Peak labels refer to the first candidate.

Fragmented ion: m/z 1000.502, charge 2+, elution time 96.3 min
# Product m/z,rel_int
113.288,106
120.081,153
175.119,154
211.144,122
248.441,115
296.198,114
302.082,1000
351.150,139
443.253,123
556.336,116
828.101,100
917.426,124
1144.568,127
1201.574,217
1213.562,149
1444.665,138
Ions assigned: 175.119 (y1+); 917.426 (y8+); 1144.568 (y11+); 1201.574 (y12+); 1444.665 (y14+); 443.253 (b4+); 556.336 (b5+); 296.198 (b3-H2O+)
Assignment: LTVEIDQGGAVDVNDDLAR
Assignment confidence: 0.90
Competing matches: none found
PTMs: none
Elemental formula: C83H138N24O33
Explained intensity: 37%
Bonds covered: 6 of 18
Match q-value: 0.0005
Observed mass: 1998.989 Da
Order not fixed by the main ion series: L1-E4, D6-Q7, G9-V11, D12-A18

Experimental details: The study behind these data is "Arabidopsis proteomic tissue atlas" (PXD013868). Sample from Arabidopsis thaliana. Sample conditions: strain: Columbia-0; genotype: wild type. Protease for the digest: trypsin. Run on Q Exactive HF, fragmented with HCD.